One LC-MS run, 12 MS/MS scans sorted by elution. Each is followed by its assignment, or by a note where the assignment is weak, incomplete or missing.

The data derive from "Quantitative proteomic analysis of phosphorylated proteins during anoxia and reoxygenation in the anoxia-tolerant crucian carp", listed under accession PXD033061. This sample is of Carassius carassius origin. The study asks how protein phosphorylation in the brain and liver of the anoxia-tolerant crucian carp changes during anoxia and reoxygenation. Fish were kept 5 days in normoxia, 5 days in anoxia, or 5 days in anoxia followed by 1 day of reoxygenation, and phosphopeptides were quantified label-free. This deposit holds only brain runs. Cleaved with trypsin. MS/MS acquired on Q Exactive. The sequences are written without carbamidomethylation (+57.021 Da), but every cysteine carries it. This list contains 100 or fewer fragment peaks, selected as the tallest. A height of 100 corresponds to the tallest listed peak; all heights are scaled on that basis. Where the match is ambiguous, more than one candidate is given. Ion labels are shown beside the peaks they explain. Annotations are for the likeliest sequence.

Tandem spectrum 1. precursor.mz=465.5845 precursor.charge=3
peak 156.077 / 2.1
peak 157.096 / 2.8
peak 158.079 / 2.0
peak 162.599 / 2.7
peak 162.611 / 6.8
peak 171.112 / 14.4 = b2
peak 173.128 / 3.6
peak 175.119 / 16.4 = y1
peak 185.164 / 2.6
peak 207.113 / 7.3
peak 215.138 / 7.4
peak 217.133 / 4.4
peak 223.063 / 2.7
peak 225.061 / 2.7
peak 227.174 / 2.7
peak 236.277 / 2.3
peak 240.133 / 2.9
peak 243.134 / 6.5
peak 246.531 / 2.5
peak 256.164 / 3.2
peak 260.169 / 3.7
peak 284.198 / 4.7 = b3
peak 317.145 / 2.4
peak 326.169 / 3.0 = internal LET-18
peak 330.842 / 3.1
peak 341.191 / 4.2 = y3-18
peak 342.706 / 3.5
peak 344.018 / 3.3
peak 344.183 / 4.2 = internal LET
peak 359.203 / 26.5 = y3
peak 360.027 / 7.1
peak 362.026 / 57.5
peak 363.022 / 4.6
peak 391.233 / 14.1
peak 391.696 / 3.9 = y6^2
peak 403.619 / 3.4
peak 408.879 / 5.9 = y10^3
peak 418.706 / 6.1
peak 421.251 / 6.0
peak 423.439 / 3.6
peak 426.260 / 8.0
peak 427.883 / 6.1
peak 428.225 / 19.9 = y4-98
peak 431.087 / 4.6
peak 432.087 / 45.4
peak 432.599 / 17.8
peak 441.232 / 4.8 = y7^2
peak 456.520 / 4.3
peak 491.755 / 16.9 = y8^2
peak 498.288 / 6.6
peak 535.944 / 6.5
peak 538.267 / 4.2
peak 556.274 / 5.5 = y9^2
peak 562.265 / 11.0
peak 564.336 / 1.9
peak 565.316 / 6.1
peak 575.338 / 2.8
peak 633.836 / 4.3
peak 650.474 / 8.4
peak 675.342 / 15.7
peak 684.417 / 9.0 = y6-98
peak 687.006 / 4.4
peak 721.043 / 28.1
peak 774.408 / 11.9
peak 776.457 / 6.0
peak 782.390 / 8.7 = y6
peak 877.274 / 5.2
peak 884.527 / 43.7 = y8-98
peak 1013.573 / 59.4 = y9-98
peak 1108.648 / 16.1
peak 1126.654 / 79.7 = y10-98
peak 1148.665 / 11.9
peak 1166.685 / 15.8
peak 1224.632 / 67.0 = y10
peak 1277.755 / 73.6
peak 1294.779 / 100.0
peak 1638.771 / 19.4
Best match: GILETVKKS[+79.9663]PSR
Est. probability: 99%
Formula: C57H104N17O21P
Mass error: -1.0 ppm
Matched intensity: 39%
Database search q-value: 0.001
Order not fixed by the main ion series: G1-I2, K7-S9, P10-S11

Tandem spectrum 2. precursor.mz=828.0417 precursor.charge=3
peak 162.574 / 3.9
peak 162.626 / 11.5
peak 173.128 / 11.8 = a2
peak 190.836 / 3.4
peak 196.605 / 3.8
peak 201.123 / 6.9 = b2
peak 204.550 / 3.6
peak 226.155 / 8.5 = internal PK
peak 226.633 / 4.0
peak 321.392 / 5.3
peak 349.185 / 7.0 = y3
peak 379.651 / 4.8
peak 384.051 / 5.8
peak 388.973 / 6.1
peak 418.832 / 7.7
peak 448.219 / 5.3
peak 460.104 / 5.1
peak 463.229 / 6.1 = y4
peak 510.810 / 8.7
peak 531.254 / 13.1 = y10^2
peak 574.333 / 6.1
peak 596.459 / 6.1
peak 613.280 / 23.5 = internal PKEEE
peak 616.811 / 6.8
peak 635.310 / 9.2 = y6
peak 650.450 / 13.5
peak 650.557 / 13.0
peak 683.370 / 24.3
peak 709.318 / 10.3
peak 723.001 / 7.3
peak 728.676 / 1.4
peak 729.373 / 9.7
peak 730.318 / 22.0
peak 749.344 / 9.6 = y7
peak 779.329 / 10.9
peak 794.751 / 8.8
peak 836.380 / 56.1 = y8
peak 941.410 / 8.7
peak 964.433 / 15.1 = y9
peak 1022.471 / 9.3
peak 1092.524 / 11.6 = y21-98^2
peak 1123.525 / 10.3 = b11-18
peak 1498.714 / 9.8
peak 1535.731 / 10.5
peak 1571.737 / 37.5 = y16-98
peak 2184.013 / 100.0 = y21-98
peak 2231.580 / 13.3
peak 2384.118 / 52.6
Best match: SIPKEEEPSGSLS[+79.9663]PQSNTANSSR
Est. probability: 70%
Next best: SIPKEEEPSGS[+79.9663]LSPQSNTANSSR - 15%; SIPKEEEPS[+79.9663]GSLSPQSNTANSSR - 5%

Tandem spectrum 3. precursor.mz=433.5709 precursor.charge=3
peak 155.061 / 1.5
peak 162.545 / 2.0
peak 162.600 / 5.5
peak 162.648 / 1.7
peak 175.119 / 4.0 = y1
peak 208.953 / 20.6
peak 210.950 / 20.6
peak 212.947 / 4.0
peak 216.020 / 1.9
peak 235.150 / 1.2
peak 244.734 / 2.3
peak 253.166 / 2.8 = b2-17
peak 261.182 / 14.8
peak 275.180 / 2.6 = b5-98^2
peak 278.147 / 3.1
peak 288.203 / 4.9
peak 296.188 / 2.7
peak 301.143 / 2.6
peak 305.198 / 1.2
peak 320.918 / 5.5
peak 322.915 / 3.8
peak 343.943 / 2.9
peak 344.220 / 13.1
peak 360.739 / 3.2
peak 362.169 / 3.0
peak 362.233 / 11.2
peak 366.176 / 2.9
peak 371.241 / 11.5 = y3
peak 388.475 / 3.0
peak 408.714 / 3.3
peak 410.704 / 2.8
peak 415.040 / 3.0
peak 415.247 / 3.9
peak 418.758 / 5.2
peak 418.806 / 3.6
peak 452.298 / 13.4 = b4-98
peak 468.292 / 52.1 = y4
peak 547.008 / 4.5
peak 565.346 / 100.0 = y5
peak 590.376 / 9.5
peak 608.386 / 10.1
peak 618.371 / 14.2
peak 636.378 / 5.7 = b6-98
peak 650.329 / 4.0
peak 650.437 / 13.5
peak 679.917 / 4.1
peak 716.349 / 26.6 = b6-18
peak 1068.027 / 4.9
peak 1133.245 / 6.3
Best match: LRLS[+79.9663]PSPPPVR
Est. probability: 98%
Formula: C55H96N17O17P
Mass error: +0.1 ppm
Matched intensity: 49%
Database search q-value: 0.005
Order not fixed by the main ion series: L1-S6, P9-V10

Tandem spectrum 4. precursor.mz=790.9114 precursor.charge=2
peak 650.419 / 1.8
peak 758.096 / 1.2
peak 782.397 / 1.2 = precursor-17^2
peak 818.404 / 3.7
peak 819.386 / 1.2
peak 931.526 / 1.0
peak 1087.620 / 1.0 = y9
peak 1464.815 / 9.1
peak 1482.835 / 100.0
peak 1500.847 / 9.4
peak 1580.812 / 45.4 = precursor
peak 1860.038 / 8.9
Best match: RGS[+79.9663]IQELSTIQIR
Est. probability: 50%
Next best: RGSIQELS[+79.9663]TIQIR - 5%; other - 45%

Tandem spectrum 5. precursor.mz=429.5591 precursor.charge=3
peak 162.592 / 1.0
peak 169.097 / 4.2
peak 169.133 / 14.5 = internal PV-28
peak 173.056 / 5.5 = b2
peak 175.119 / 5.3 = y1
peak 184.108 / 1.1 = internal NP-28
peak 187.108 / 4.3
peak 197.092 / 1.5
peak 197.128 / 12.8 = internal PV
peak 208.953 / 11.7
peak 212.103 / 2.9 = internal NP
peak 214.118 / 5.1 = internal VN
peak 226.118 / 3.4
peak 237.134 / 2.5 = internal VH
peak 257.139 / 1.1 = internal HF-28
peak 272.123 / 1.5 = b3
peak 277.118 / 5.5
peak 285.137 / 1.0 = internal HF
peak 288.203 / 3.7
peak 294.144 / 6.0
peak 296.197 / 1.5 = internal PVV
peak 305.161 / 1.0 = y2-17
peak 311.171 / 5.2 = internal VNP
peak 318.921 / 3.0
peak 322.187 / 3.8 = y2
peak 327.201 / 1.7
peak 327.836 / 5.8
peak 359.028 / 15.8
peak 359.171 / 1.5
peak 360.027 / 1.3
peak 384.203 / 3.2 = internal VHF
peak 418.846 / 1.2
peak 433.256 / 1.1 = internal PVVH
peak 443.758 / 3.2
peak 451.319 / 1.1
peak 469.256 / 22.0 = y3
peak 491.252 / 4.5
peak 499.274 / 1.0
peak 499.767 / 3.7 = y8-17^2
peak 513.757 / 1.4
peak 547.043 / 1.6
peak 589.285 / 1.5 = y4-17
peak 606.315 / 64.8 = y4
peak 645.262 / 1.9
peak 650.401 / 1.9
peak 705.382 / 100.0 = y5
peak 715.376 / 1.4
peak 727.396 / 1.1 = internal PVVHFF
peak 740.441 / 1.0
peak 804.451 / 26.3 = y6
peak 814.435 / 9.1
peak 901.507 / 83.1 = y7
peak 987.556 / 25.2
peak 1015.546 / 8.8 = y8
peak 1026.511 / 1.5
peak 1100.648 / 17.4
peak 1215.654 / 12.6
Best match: GDVNPVVHFFR
Est. probability: 99%
Formula: C60H87N17O15
Mass error: -1.0 ppm
Matched intensity: 71%
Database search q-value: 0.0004
Order not fixed by the main ion series: G1-D2

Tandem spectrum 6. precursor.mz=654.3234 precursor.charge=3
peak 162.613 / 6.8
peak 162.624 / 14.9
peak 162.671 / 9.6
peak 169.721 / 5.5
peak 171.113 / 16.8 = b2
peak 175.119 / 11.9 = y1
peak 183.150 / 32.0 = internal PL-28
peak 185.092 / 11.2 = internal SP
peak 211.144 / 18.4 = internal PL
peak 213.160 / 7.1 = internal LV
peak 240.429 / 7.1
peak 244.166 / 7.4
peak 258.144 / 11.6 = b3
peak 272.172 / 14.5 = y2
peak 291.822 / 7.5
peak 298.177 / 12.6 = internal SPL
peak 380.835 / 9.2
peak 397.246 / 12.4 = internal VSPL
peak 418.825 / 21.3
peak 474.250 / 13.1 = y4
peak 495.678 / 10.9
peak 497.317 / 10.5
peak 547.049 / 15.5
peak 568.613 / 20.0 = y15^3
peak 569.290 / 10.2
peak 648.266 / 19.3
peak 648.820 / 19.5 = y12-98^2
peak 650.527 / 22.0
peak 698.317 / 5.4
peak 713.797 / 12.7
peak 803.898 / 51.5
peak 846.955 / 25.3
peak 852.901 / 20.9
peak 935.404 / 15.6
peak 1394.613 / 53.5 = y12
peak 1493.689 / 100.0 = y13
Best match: AVSPLVVSSTHS[+79.9663]LEAMPR
Est. probability: 45%
Next best: AVSPLVVSS[+79.9663]THSLEAMPR - 20%; AVSPLVVS[+79.9663]STHSLEAMPR - 20%; AVSPLVVSST[+79.9663]HSLEAMPR - 15%

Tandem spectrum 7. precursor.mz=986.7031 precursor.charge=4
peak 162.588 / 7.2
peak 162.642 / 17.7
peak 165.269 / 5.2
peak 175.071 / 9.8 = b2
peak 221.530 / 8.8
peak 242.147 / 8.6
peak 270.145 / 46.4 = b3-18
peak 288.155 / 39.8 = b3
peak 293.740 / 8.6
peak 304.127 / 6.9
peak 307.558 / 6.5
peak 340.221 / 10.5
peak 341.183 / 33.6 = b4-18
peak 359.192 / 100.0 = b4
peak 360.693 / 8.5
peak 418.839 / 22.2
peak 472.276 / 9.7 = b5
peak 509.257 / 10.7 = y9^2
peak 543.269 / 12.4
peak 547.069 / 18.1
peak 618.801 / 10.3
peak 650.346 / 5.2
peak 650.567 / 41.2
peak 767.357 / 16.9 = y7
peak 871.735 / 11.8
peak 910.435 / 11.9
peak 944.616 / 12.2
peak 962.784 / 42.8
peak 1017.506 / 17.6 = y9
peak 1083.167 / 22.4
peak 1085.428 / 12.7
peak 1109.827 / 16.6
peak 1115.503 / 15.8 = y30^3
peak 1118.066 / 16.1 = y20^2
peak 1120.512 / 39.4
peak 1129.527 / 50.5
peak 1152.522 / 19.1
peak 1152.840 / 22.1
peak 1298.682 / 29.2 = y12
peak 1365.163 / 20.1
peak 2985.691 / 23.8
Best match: SSIAIQTTNDSSCQTDSDQLGRIS[+79.9663]PAIHITMAETSK
Est. probability: 65%
Next best: SSIAIQTTNDSSCQTDS[+79.9663]DQLGRISPAIHITMAETSK - 10%; other - 25%

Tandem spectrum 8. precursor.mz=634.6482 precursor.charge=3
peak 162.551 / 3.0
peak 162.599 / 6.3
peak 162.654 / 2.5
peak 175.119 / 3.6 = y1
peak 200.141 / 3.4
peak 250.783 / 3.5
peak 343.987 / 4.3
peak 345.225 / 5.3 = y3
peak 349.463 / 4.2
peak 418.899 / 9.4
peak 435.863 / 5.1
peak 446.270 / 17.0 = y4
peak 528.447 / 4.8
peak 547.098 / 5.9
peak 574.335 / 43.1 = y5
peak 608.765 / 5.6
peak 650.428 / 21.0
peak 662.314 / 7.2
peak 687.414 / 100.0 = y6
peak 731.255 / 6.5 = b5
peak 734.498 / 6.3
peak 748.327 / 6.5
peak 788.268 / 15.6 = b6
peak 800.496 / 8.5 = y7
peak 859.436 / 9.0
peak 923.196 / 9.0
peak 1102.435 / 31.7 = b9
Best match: RFS[+79.9663]MEGLSNILQTGIR
Est. probability: 98%
Formula: C78H133N24O27PS
Mass error: -0.1 ppm
Matched intensity: 66%
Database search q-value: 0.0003
Order not fixed by the main ion series: R1-E5, L7-N9, G14-I15

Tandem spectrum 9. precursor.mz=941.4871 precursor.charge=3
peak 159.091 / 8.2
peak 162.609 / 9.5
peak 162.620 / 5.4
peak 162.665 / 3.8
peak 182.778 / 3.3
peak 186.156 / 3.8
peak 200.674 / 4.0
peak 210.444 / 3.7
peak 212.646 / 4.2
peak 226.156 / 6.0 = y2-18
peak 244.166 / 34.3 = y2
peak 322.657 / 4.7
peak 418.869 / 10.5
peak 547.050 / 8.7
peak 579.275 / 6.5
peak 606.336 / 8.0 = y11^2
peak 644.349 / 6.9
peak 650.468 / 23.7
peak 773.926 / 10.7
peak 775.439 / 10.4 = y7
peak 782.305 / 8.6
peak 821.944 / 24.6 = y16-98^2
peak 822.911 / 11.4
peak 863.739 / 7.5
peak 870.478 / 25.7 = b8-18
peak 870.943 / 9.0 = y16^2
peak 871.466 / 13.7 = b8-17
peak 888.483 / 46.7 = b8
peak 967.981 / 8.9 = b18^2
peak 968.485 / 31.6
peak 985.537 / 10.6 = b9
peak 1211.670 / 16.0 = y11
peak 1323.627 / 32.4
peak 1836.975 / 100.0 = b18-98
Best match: TDKPVISFPPPPPAS[+79.9663]PPELPYSAIPK
Est. probability: 90%
Formula: C131H201N28O39P
Mass error: +1.8 ppm
Matched intensity: 60%
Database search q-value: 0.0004
Order not fixed by the main ion series: T1-F8, P11-S15, P16-E18, P20-I24, P25-K26

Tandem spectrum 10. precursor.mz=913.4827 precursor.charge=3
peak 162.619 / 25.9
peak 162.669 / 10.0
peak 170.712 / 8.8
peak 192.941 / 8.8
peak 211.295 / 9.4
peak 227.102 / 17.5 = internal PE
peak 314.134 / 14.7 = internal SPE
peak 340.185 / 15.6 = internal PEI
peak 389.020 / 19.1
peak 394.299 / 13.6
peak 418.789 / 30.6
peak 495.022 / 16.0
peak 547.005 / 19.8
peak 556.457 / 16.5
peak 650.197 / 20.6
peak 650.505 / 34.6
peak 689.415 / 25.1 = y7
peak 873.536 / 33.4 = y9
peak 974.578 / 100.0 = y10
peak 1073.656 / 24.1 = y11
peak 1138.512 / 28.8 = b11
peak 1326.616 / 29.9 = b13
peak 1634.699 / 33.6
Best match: NDANPATHAFVTSPEIVTALSIAGTLK
Est. probability: 60%
Next best: other - 40%

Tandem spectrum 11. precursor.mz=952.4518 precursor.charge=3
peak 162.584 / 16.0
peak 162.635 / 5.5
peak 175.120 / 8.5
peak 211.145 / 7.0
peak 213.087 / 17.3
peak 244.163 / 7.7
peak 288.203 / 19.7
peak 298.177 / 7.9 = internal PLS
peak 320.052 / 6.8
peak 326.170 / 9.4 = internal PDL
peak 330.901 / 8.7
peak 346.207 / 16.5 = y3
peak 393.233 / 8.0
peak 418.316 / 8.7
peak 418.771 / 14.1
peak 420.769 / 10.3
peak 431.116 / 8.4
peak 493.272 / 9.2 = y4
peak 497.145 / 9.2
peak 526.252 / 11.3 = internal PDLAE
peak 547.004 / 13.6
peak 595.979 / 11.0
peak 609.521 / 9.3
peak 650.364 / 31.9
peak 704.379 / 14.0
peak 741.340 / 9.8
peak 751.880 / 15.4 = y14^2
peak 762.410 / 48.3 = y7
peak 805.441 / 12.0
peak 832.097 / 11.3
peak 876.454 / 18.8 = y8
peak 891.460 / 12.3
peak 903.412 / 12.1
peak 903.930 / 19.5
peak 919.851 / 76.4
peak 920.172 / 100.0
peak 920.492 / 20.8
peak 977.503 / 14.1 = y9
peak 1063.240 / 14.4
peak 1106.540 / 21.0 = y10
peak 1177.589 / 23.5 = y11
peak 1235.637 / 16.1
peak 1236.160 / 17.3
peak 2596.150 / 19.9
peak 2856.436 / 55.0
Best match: LSDS[+79.9663]PAPLSYLEPDLAETNPTAFAQK
Est. probability: 55%
Next best: LS[+79.9663]DSPAPLSYLEPDLAETNPTAFAQK - 15%; LSDSPAPLSY[+79.9663]LEPDLAETNPTAFAQK - 10%; LSDSPAPLS[+79.9663]YLEPDLAETNPTAFAQK - 5%

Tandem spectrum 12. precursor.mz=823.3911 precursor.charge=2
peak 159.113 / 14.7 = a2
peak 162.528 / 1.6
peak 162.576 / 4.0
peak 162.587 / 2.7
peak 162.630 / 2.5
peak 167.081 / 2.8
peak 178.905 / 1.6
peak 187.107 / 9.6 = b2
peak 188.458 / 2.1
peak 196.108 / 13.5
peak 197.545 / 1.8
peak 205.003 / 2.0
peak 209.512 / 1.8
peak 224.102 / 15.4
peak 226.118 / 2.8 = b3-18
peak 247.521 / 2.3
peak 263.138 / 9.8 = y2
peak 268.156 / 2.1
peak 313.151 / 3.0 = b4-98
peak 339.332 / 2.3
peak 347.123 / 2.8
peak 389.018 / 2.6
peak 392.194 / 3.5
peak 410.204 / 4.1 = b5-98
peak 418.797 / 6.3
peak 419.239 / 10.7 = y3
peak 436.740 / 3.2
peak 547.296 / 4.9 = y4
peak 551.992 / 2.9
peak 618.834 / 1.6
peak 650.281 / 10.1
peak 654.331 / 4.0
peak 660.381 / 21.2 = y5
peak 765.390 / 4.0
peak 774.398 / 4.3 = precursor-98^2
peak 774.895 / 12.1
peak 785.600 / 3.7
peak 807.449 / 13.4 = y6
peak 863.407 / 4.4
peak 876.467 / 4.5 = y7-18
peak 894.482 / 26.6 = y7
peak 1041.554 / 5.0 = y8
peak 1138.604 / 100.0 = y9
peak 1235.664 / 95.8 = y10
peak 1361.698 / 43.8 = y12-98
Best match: SVGS[+79.9663]PPFSFLQRPF
Est. probability: 99%
Formula: C75H109N18O22P
Mass error: -1.5 ppm
Matched intensity: 76%
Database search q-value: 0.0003
Order not fixed by the main ion series: S1-V2, G3-S4, P13-F14